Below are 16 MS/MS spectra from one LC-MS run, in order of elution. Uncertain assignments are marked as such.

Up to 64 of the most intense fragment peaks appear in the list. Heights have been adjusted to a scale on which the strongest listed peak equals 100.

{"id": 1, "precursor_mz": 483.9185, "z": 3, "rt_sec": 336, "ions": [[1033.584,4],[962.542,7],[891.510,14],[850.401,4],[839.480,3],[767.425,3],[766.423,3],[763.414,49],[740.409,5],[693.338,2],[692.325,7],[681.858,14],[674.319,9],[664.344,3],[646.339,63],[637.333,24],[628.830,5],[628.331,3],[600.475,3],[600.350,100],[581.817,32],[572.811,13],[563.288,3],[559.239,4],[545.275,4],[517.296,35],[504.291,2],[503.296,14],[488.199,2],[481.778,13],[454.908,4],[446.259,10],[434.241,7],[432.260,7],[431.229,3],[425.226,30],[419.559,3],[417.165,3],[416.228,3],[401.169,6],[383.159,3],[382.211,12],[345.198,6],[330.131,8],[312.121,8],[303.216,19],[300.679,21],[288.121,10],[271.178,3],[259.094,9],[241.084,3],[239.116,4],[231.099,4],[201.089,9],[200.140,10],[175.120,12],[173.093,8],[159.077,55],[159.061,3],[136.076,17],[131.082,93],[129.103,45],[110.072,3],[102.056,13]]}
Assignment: SAEEAAKYPAEKR
Match confidence: 99%
Cleavages seen: 12 of 12 | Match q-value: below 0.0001 | Protein: Uncharacterized ArCR, COG2043 (DEACI_1328, A0A8S0Y2D8)
Peak annotations: 175.120: y1 | 303.216: y2 | 432.260: y3 | 503.296: y4 | 600.350: y5 | 300.679: y5 2+ | 763.414: y6 | 382.211: y6 2+ | 891.510: y7 | 446.259: y7 2+ | 962.542: y8 | 481.778: y8 2+ | 1033.584: y9 | 517.296: y9 2+ | 581.817: y10 2+ | 646.339: y11 2+ | 431.229: y11 3+ | 681.858: y12 2+ | 454.908: y12 3+ | 159.077: b2 | 288.121: b3 | 417.165: b4 | 488.199: b5 | 559.239: b6 | 850.401: b8 | 572.811: y10-H2O 2+ | 637.333: y11-H2O 2+ | 131.082: a2 | 173.093: internal AE-CO | 200.140: internal AK | 201.089: internal AE | 231.099: internal EE-CO | 241.084: internal EE-H2O | 259.094: internal EE | 271.178: internal AAK | 312.121: internal AEE-H2O | 330.131: internal AEE | 401.169: internal AEEA | 434.241: internal AAKY | 102.056: E immonium | 136.076: Y immonium

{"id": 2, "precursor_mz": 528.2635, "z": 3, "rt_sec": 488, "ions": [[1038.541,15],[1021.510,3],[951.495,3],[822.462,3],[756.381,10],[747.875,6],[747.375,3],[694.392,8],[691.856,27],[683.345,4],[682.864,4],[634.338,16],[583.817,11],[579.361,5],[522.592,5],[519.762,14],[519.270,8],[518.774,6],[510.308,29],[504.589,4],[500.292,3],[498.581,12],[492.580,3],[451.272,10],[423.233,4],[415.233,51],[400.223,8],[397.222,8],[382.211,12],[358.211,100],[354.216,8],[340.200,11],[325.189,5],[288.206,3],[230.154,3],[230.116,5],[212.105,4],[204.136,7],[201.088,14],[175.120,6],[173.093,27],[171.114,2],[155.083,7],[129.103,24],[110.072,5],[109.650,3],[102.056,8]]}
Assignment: AEDTKSEQDKYLR
Match confidence: 99%
Cleavages seen: 12 of 12 | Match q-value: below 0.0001 | Protein: Heat shock hsp20 proteins family profile (DEACI_2834, A0A8S0WZT9)
Peak annotations: 175.120: y1 | 288.206: y2 | 451.272: y3 | 579.361: y4 | 694.392: y5 | 822.462: y6 | 951.495: y7 | 1038.541: y8 | 519.762: y8 2+ | 583.817: y9 2+ | 634.338: y10 2+ | 423.233: y10 3+ | 691.856: y11 2+ | 756.381: y12 2+ | 504.589: y12 3+ | 201.088: b2 | 1021.510: y8-NH3 | 683.345: y11-NH3 2+ | 747.375: y12-H2O 2+ | 747.875: y12-NH3 2+ | 173.093: a2 | 522.592: precursor-NH3 3+ | 102.056: E immonium

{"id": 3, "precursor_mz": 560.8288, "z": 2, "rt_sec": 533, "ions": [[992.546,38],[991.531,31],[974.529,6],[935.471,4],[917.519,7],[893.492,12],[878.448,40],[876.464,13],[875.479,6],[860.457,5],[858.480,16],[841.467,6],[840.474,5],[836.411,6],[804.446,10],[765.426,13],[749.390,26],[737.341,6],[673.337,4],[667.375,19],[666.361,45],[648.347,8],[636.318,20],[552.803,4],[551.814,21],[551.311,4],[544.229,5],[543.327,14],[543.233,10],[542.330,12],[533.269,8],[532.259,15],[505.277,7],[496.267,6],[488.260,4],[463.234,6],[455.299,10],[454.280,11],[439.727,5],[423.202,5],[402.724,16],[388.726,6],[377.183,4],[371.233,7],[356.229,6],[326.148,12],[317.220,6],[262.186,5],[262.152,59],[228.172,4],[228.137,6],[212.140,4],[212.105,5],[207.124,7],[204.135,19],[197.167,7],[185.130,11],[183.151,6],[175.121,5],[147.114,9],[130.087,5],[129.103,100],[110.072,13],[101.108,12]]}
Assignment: KVQVPDHIGK
Match confidence: 99%
Cleavages seen: 8 of 9 | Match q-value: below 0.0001 | Protein: ABC transporter periplasmic binding domain protein (DEACI_0588, A0A8S0WE90)
Peak annotations: 147.114: y1 | 204.135: y2 | 317.220: y3 | 454.280: y4 | 666.361: y6 | 765.426: y7 | 893.492: y8 | 992.546: y9 | 228.172: b2 | 356.229: b3 | 455.299: b4 | 667.375: b6 | 804.446: b7 | 402.724: b7 2+ | 917.519: b8 | 974.529: b9 | 129.103: y1-H2O | 130.087: y1-NH3 | 648.347: y6-H2O | 875.479: y8-H2O | 876.464: y8-NH3 | 488.260: y9-NH3 2+ | 101.108: a1 | 551.814: precursor-H2O 2+ | 423.202: internal DHIG | 463.234: internal PDHI | 110.072: H immonium

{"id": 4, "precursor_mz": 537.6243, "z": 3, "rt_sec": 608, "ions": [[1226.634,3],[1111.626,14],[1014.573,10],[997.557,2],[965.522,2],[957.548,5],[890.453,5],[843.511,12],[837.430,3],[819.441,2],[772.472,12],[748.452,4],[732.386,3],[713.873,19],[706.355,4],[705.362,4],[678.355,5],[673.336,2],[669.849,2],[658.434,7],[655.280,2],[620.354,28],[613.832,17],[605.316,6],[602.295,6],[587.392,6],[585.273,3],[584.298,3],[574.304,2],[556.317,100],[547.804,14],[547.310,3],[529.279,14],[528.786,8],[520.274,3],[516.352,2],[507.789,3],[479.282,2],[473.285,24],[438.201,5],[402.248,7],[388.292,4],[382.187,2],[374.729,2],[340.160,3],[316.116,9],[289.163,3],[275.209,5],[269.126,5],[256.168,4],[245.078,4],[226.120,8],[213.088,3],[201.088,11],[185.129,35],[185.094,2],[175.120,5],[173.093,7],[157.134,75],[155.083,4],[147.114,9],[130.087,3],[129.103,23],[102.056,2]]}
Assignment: ALAEDPGNANAAQLKK
Match confidence: 99%
Cleavages seen: 14 of 15 | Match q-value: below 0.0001 | Protein: TPR repeat region circular profile (DEACI_0401, A0A8S0WL19)
Peak annotations: 147.114: y1 | 275.209: y2 | 388.292: y3 | 516.352: y4 | 587.392: y5 | 658.434: y6 | 772.472: y7 | 843.511: y8 | 957.548: y9 | 479.282: y9 2+ | 1014.573: y10 | 507.789: y10 2+ | 1111.626: y11 | 556.317: y11 2+ | 613.832: y12 2+ | 678.355: y13 2+ | 713.873: y14 2+ | 185.129: b2 | 256.168: b3 | 129.103: y1-H2O | 130.087: y1-NH3 | 997.557: y10-NH3 | 547.804: y11-NH3 2+ | 605.316: y12-NH3 2+ | 669.849: y13-NH3 2+ | 705.362: y14-NH3 2+ | 157.134: a2 | 155.083: internal PG | 173.093: internal AE-CO | 185.094: internal DP-CO | 201.088: internal AE | 213.088: internal DP | 245.078: internal ED | 269.126: internal PGN | 316.116: internal AED | 340.160: internal PGNA | 102.056: E immonium

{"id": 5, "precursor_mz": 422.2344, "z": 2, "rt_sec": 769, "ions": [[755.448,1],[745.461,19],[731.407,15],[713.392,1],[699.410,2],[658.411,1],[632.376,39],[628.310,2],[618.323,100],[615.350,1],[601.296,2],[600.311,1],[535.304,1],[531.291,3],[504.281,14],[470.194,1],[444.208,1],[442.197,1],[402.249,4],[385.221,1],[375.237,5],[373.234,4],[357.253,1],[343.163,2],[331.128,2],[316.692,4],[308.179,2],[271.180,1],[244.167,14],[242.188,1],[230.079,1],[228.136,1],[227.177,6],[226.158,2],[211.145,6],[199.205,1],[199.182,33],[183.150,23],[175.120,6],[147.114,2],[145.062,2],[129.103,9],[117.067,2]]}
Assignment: GSDNLIPK
Match confidence: 90%
Cleavages seen: 4 of 7 | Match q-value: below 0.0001 | Protein: Methylmalonyl-CoA mutase (DEACI_1922, A0A8S0W337)
Peak annotations: 147.114: y1 | 244.167: y2 | 357.253: y3 | 699.410: y6 | 145.062: b2 | 600.311: b6 | 129.103: y1-H2O | 226.158: y2-H2O | 470.194: b5-NH3 | 117.067: a2
Likely interfering peptide: LISENLR, 2+, precursor 422.75. Ions: 175.120: y1 | 227.177: b2 | 402.249: y3 | 531.291: y4 | 618.323: y5 | 731.407: y6

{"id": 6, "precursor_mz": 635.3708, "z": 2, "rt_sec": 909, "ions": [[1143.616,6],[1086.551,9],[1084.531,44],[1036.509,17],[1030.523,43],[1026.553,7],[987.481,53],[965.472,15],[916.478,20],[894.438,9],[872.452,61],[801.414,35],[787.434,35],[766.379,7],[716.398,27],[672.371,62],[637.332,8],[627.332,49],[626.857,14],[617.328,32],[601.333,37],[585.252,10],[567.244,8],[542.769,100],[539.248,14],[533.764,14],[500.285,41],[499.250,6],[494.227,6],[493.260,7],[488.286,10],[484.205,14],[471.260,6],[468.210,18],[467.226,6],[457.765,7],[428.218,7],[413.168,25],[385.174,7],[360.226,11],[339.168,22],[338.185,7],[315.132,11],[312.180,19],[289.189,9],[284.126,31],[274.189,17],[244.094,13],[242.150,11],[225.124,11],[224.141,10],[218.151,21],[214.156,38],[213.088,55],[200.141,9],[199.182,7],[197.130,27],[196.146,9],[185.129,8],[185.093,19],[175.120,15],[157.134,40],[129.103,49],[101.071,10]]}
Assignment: IIERVEALGNR
Match confidence: 60%
Other contenders: something else - 40%
Peak annotations: 175.120: y1 | 457.765: y8 2+ | 1026.553: y9-NH3 | 199.182: a2 | 626.857: precursor-NH3 2+
Likely interfering peptide: QLNEAVEQAAKA, 2+, precursor 636.34. Ions: 218.151: y2 | 242.150: b2 | 289.189: y3 | 360.226: y4 | 488.286: y5 | 617.328: y6 | 716.398: y7 | 787.434: y8 | 916.478: y9 | 1030.523: y10

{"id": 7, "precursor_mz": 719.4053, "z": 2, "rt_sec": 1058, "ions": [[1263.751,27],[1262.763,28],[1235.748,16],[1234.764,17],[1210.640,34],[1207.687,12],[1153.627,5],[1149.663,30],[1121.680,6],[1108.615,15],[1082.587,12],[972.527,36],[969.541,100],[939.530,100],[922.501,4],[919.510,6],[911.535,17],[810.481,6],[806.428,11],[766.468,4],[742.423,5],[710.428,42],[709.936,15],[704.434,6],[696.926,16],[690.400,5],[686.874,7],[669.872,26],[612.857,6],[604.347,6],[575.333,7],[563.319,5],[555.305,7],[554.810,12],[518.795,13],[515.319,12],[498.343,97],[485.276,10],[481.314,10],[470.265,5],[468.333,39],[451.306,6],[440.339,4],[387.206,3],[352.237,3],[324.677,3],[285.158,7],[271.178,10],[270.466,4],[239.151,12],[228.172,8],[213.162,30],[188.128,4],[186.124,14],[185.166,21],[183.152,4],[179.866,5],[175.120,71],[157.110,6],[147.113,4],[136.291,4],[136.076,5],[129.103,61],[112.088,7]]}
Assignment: VKGAYLSETLSAAK
Match confidence: 90%
Cleavages seen: 7 of 13 | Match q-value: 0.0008 | Protein: NADH-quinone oxidoreductase (DEACI_0889, A0A8S0WHH3)
Peak annotations: 147.113: y1 | 806.428: y8 | 919.510: y9 | 1082.587: y10 | 1153.627: y11 | 1210.640: y12 | 669.872: y13 2+ | 228.172: b2 | 129.103: y1-H2O | 271.178: y3-H2O | 136.076: Y immonium
Likely interfering peptide: VLVRPSGTEPLIR, 2+, precursor 718.94. Ions: 175.120: y1 | 213.162: b2 | 468.333: b4 | 498.343: y4 | 939.530: b9 | 969.541: y9 | 1149.663: b11

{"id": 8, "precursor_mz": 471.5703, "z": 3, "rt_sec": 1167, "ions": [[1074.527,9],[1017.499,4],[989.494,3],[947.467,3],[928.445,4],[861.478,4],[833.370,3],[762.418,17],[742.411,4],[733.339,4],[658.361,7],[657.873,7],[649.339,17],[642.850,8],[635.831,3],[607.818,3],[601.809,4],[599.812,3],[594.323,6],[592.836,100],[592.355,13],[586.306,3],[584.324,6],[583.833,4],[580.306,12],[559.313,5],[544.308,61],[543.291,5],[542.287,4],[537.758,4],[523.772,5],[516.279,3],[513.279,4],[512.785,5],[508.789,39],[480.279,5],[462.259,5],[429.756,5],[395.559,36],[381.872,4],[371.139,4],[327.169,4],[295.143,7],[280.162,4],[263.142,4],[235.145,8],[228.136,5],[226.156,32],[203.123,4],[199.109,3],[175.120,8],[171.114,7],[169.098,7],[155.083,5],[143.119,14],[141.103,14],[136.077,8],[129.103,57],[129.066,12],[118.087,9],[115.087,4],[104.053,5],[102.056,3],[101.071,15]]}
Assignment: EAGMYVIGMGEKK
Match confidence: 90%
Cleavages seen: 4 of 12 | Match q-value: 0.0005 | Protein: Maebl (DEACI_1944, A0A8S0WQ07)
Peak annotations: 649.339: y6 | 762.418: y7 | 861.478: y8 | 512.785: y9 2+ | 129.103: y1-H2O | 371.139: b4-H2O | 102.056: a1 | 104.053: M immonium | 136.077: Y immonium

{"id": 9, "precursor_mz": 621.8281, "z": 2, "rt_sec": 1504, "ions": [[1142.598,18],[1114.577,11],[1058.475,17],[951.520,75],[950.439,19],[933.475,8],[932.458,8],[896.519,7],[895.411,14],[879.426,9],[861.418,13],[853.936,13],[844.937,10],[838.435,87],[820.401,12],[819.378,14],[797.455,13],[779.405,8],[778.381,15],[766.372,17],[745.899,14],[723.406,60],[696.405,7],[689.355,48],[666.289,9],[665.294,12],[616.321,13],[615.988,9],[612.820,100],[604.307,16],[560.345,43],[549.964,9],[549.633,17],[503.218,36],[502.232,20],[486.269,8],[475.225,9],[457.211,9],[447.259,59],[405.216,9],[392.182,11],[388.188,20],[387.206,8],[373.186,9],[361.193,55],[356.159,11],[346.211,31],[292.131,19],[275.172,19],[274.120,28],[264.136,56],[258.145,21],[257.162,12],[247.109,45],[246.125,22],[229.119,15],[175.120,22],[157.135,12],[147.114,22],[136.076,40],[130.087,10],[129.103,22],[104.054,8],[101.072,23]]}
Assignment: QYLDYLTAQK
Match confidence: 99%
Cleavages seen: 9 of 9 | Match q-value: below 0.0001 | Protein: DsrE protein (DEACI_2431, A0A8S0VXC0)
Peak annotations: 147.114: y1 | 275.172: y2 | 346.211: y3 | 447.259: y4 | 560.345: y5 | 723.406: y6 | 838.435: y7 | 951.520: y8 | 1114.577: y9 | 292.131: b2 | 405.216: b3 | 129.103: y1-H2O | 130.087: y1-NH3 | 257.162: y2-H2O | 258.145: y2-NH3 | 274.120: b2-H2O | 387.206: b3-H2O | 388.188: b3-NH3 | 502.232: b4-H2O | 503.218: b4-NH3 | 665.294: b5-H2O | 666.289: b5-NH3 | 778.381: b6-H2O | 879.426: b7-H2O | 101.072: a1 | 264.136: a2 | 612.820: precursor-H2O 2+ | 229.119: internal LD | 392.182: internal YLD | 136.076: Y immonium
Likely interfering peptide: SERIPLTVMDFNRER, 3+, precursor 621.66. Ions: 175.120: y1 | 373.186: b3 | 486.269: b4 | 696.405: b6 | 797.455: b7 | 1142.598: b10

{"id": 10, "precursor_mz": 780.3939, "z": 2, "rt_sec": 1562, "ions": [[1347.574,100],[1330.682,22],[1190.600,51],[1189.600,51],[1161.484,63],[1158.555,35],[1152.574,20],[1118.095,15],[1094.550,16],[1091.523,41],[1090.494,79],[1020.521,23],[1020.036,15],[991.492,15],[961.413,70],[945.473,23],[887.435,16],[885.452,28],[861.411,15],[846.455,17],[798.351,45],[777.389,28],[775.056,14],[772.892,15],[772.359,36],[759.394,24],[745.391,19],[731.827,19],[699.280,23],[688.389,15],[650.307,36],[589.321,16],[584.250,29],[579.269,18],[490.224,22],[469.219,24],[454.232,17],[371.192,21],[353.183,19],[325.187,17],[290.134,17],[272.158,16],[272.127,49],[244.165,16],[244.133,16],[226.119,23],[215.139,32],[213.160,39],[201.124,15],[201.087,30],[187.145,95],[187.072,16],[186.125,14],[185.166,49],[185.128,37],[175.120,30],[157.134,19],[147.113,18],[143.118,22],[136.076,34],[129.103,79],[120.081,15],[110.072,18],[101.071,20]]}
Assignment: EAAVVDESAVEAELK
Match confidence: 90%
Cleavages seen: 7 of 14 | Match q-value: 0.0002 | Protein: Trigger factor (tig, A0A8S0Y1G2)
Peak annotations: 147.113: y1 | 589.321: y5 | 688.389: y6 | 846.455: y8 | 1189.600: y11 | 201.087: b2 | 272.127: b3 | 371.192: b4 | 129.103: y1-H2O | 353.183: b4-H2O | 244.133: a3 | 1190.600: y11 iso1
Likely interfering peptide: TLGEAEYVDDMYR, 2+, precursor 781.35. Ions: 175.120: y1 | 215.139: b2 | 584.250: y4 | 699.280: y5 | 798.351: y6 | 961.413: y7 | 1161.484: y9

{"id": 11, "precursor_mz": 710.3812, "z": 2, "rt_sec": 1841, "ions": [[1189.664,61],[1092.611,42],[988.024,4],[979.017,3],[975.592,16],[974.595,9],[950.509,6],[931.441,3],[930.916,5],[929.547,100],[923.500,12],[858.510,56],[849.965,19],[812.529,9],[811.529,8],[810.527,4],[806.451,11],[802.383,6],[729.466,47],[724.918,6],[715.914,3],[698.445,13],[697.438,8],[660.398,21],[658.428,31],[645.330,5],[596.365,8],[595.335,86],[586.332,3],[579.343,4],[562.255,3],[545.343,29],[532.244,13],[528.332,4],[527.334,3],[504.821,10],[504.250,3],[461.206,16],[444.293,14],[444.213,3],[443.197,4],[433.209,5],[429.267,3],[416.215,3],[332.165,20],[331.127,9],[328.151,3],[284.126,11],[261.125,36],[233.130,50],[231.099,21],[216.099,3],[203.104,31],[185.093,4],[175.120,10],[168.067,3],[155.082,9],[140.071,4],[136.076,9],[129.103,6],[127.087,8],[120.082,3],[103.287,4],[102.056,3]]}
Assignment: TEPYAEAITGLVR
Match confidence: 99%
Cleavages seen: 9 of 12 | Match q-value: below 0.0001 | Protein: Electron transfer flavoprotein subunit alpha (DEACI_2542, A0A8S0WGG4)
Peak annotations: 175.120: y1 | 444.293: y4 | 545.343: y5 | 658.428: y6 | 729.466: y7 | 858.510: y8 | 929.547: y9 | 1092.611: y10 | 1189.664: y11 | 595.335: y11 2+ | 231.099: b2 | 328.151: b3 | 562.255: b5 | 527.334: y5-H2O | 586.332: y11-H2O 2+ | 203.104: a2 | 233.130: internal PY-CO | 261.125: internal PY | 332.165: internal PYA | 461.206: internal EPYA | 532.244: internal PYAEA | 645.330: internal PYAEAI | 102.056: E immonium | 136.076: Y immonium
Likely interfering peptide: TGGDIYIGIVGPVR, 2+, precursor 708.90. Ions: 216.099: b3 | 331.127: b4 | 444.213: b5 | 697.438: y7 | 810.527: y8

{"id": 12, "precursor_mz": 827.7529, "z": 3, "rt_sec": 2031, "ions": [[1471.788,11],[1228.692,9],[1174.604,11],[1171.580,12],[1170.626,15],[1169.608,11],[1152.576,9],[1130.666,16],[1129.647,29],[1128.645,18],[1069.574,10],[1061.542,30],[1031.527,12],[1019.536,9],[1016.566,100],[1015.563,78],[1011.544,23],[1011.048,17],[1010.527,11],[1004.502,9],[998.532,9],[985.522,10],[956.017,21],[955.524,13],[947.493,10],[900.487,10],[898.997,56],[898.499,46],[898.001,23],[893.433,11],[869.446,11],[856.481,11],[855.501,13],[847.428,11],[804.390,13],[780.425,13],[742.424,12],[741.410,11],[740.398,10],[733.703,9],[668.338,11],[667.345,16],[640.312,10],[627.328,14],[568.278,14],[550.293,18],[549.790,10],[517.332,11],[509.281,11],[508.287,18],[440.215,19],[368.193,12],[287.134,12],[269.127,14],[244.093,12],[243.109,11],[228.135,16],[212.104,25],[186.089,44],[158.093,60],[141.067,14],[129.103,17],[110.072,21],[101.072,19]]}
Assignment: APDHYLETVGSHLGETMGNIIAR
Match confidence: 60%
Other contenders: something else - 40%
Peak annotations: 1004.502: y9 | 1061.542: y10 | 1174.604: y11 | 158.093: y1-NH3 | 110.072: H immonium
Likely interfering peptide: NATVDKLLNEAVQNPNLDQVIPTYHKIEK, 4+, precursor 826.95. Ions: 186.089: b2 | 287.134: b3 | 517.332: y4 | 1015.563: y8 | 1128.645: y9

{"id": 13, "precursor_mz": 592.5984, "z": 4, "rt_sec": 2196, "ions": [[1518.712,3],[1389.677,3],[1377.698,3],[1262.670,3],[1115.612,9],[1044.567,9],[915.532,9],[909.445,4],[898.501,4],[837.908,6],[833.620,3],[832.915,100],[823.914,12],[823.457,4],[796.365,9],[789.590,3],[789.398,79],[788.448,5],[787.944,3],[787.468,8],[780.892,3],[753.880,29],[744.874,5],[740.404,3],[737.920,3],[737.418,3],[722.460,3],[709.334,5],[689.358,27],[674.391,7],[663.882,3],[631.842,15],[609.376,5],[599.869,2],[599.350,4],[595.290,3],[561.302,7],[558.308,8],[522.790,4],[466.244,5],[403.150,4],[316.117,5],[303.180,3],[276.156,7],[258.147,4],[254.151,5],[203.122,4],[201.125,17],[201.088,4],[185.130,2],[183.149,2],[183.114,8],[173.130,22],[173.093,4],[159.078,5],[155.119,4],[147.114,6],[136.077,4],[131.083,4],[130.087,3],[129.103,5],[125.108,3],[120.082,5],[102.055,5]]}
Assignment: RLPELLATFEQSGRPAVLLTR
Match confidence: 90%
Cleavages seen: 5 of 20 | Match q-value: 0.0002 | Protein: Precorrin-2 C(20)-methyltransferase domain protein (DEACI_2574, A0A8S0VXH3)
Peak annotations: 663.882: y12 2+ | 737.418: y13 2+ | 787.944: y14 2+ | 823.457: y15 2+ | 609.376: b5 | 722.460: b6 | 102.055: E immonium | 120.082: F immonium | 737.920: y13 2+ iso1 | 788.448: y14 2+ iso1
Likely interfering peptide: LSAEDFAEQLLREEK, 3+, precursor 593.31. Ions: 147.114: y1 | 201.125: b2 | 276.156: y2 | 561.302: y4 | 674.391: y5 | 787.468: y6 | 915.532: y7 | 1115.612: y9

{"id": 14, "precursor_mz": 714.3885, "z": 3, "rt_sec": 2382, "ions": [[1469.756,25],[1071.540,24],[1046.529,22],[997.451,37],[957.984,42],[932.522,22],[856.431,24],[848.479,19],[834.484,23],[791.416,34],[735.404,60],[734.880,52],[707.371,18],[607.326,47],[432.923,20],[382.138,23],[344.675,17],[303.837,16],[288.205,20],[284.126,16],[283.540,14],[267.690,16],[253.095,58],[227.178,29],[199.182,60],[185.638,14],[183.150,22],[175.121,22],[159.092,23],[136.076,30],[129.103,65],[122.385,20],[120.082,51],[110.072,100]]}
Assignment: ILGFELGADDYLVKPFSTR
Match confidence: 90%
Cleavages seen: 7 of 18 | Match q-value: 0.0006 | Protein: Stage 0 sporulation protein A homolog (DEACI_3348, A0A8S0W9K8)
Peak annotations: 175.121: y1 | 607.326: y5 | 735.404: y6 | 834.484: y7 | 734.880: y13 2+ | 791.416: y14 2+ | 957.984: y17 2+ | 227.178: b2 | 199.182: a2 | 120.082: F immonium | 136.076: Y immonium

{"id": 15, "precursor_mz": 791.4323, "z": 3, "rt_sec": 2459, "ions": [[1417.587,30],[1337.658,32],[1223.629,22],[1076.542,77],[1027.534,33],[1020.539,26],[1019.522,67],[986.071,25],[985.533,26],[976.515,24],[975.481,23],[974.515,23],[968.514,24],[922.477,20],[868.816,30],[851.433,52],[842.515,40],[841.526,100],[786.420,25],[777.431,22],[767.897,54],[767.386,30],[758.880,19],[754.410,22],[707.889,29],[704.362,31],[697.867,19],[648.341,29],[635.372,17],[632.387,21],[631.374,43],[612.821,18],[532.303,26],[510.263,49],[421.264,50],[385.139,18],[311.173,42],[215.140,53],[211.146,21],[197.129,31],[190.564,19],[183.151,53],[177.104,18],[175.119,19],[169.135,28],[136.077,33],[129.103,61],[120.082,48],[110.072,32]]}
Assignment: LTSVEVPIPVNFGPAFEGETIR
Match confidence: 90%
Cleavages seen: 10 of 21 | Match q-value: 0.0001 | Protein: CO-methylating acetyl-CoA synthase (DEACI_1304, A0A8S0WGF2)
Peak annotations: 175.119: y1 | 704.362: y6 | 851.433: y7 | 922.477: y8 | 1019.522: y9 | 510.263: y9 2+ | 1076.542: y10 | 1223.629: y11 | 1337.658: y12 | 767.386: y14 2+ | 215.140: b2 | 758.880: y14-NH3 2+ | 1027.534: y19-NH3 2+ | 197.129: b2-H2O | 311.173: internal PVN | 120.082: F immonium

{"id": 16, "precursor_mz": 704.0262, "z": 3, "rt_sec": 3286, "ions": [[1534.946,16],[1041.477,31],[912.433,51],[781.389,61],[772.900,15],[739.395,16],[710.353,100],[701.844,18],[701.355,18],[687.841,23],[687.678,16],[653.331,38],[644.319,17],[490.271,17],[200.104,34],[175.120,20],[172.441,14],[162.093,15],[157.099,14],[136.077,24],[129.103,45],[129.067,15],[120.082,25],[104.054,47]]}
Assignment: GAALGDSLASLLEMAGYEVSR
Match confidence: 90%
Cleavages seen: 9 of 20 | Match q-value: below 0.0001 | Protein: Arginine--tRNA ligase (argS, A0A8S0W6D8)
Peak annotations: 175.120: y1 | 490.271: y4 | 653.331: y5 | 710.353: y6 | 781.389: y7 | 912.433: y8 | 1041.477: y9 | 129.067: b2 | 200.104: b3 | 104.054: M immonium | 136.077: Y immonium

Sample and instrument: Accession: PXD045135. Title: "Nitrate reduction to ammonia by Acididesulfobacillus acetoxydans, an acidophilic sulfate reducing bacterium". Sample origin: Acididesulfobacillus acetoxydans. Conditions of this sample: strain: DSM 29876; material: cells; medium: anoxic basal medium with glycerol and yeast extract; time: mid-exponential phase; treatment: nitrate as electron acceptor (20 mM nitrate). Enzyme used for proteolysis: trypsin. MS instrument: Orbitrap Exploris 480 | fragmentation: HCD.